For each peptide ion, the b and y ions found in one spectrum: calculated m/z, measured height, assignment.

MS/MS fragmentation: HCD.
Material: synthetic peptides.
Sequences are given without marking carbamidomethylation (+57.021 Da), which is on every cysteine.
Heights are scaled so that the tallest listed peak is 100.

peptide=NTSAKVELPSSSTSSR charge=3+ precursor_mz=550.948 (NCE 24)
175.12 1 y1
216.10 14 b2
262.15 1 y2
269.14 1 y5^2+
303.13 1 b3
312.65 1 y6^2+
349.18 5 y3
365.69 2 b7^2+
374.17 1 b4
404.69 100 y8^2+
422.23 6 b8^2+
450.23 9 y4
461.24 8 y9^2+
470.76 4 b9^2+
502.26 2 b5
514.27 3 b10^2+
537.26 16 y5
601.33 2 b6
624.29 22 y6
639.34 3 y12^2+
674.86 7 y13^2+
695.35 3 b14^2+
711.33 24 y7
718.37 37 y14^2+
730.37 19 b7
768.90 5 y15^2+
808.38 35 y8
843.46 47 b8
921.46 2 y9
1027.54 2 b10
1050.51 1 y10
1149.57 1 y11

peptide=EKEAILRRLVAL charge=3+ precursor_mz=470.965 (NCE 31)
132.10 6 y1
203.14 4 y2
258.14 1 b2
364.25 1 y6^2+
387.19 1 b3
420.79 5 y7^2+
477.33 7 y8^2+
512.85 33 y9^2+
571.39 1 y5
577.37 100 y10^2+
640.40 3 b11^2+
641.42 11 y11^2+

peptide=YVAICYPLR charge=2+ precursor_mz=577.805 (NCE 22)
175.12 5 y1
263.14 73 b2
334.18 45 b3
354.68 10 y5^2+
411.22 4 y6^2+
446.74 27 y7^2+
447.26 23 b4
496.27 5 y8^2+
548.32 43 y4
607.29 10 b5
708.35 67 y5
821.43 25 y6
892.47 100 y7

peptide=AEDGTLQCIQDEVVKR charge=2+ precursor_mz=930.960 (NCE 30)
175.12 32 y1
303.21 29 y2
402.28 13 y3
474.18 25 b5
501.35 12 y4
587.27 9 b6
630.39 49 y5
694.37 28 y11^2+
745.42 40 y6
773.41 44 y13^2+
830.92 15 y14^2+
873.48 52 y7
986.56 46 y8
1146.59 100 y9
1274.65 78 y10
1387.74 43 y11

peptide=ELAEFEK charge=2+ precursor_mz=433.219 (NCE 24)
147.11 18 y1
243.13 7 b2
276.16 15 y2
276.64 1 y4^2+
312.16 21 y5^2+
314.17 1 b3
368.70 4 y6^2+
423.22 71 y3
443.21 1 b4
552.27 44 y4
590.28 1 b5
623.30 100 y5
736.39 3 y6

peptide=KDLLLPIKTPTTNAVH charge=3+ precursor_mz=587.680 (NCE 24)
156.08 100 y1
244.13 14 b2
255.15 7 y2
271.14 1 y5^2+
321.66 1 y6^2+
326.18 2 y3
340.72 5 b6^2+
357.21 13 b3
370.19 74 y7^2+
397.26 1 b7^2+
420.71 46 y8^2+
440.23 3 y4
461.31 4 b8^2+
470.30 15 b4
484.76 17 y9^2+
511.83 62 b9^2+
541.27 6 y5
560.36 3 b10^2+
583.38 65 b5
589.83 64 y11^2+
610.88 1 b11^2+
642.32 8 y6
646.37 24 y12^2+
661.41 1 b12^2+
680.43 4 b6
702.91 9 y13^2+
718.43 2 b13^2+
739.37 71 y7
753.95 10 b14^2+
759.46 15 y14^2+
793.52 28 b7
803.48 23 b15^2+
816.97 40 y15^2+
840.42 22 y8
921.61 16 b8
968.52 5 y9
1022.66 7 b9
1081.60 1 y10
1178.65 1 y11

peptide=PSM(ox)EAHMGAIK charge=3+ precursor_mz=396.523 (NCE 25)
147.11 51 y1
185.09 10 b2
335.14 27 b6^2+
364.20 26 y7^2+
388.26 17 y4
400.66 8 b7^2+
428.72 7 y8^2+
429.17 29 b8^2+
461.17 7 b4
464.69 61 b9^2+
519.30 26 y5
532.21 8 b5
545.75 100 y10^2+
669.27 8 b6
856.43 14 y8
928.37 12 b9

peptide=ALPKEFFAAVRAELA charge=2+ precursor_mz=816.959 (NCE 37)
185.13 8 b2
203.14 5 y2
474.27 6 y9^2+
539.32 6 b5
559.32 13 y5
658.39 14 y6
676.37 18 y12^2+
686.39 2 b6
724.90 13 y13^2+
729.43 26 y7
800.46 57 y8
947.53 66 y9
1094.60 85 y10
1223.64 100 y11
1351.74 24 y12
1448.79 21 y13

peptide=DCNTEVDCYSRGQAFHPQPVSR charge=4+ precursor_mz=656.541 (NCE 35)
175.12 58 y1
262.15 5 y2
276.06 38 b2
342.20 25 y6^2+
390.11 4 b3
410.72 11 y7^2+
458.27 58 y4
519.78 2 y9^2+
543.95 3 y14^3+
586.33 7 y5
597.29 19 y15^3+
612.32 4 y11^2+
635.63 23 y16^3+
668.66 26 y17^3+
683.38 100 y6
690.37 6 y12^2+
711.67 17 y18^3+
745.35 14 y19^3+
815.42 5 y14^2+
820.44 10 y7
895.43 9 y15^2+
952.94 14 y16^2+
1002.48 8 y17^2+
1067.00 4 y18^2+

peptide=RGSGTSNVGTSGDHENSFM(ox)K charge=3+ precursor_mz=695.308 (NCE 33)
147.11 30 y1
294.15 23 y2
321.65 6 y5^2+
330.66 11 b7^2+
380.19 12 b8^2+
408.70 8 b9^2+
441.22 7 y3
454.70 17 y7^2+
459.23 20 b10^2+
459.23 20 b5
528.25 14 y4
546.26 16 b6
584.24 17 y10^2+
642.29 8 y5
657.30 14 b14^2+
660.31 100 b7
663.27 11 y12^2+
721.82 31 b15^2+
759.37 27 b8
771.33 14 y6
778.84 22 b16^2+
813.35 28 y15^2+
816.40 36 b9
822.35 37 b17^2+
895.89 21 b18^2+
908.39 12 y7
917.44 10 b10
969.41 15 b19^2+
1080.44 14 y9
1167.47 13 y10
1176.52 20 b13
1325.54 17 y12

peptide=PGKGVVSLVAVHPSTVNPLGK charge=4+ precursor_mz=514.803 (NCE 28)
147.11 8 y1
155.08 3 b2
159.11 2 y3^2+
204.13 6 y2
207.64 1 y4^2+
269.67 18 b6^2+
283.18 7 b3
313.19 4 b7^2+
369.73 16 b8^2+
382.23 3 b12^3+
414.27 6 y4
419.26 5 b9^2+
439.27 9 b5
440.25 6 y13^3+
456.76 25 y9^2+
477.95 4 y14^3+
510.30 13 b16^3+
525.29 16 y10^2+
528.31 5 y5
538.33 16 b6
548.31 3 b17^3+
572.85 7 b12^2+
574.82 10 y11^2+
610.34 64 y12^2+
621.37 4 b13^2+
625.37 12 b7
653.72 5 y20^3+
659.88 100 y13^2+
716.42 23 y14^2+
728.43 3 y7
738.45 14 b8
759.94 40 y15^2+
764.95 3 b16^2+
815.46 4 y8
821.97 7 b17^2+
912.51 28 y9

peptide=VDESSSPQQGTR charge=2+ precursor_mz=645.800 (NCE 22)
175.12 8 y1
215.10 26 b2
276.17 4 y2
333.19 20 y3
343.68 7 y6^2+
344.15 24 b3
431.18 24 b4
461.25 16 y4
518.21 12 b5
538.75 37 y10^2+
596.27 17 y11^2+
605.24 22 b6
686.36 100 y6
773.39 48 y7
830.35 5 b8
860.42 38 y8
947.45 39 y9
958.41 9 b9
1076.50 16 y10
1116.48 5 b11
1191.52 6 y11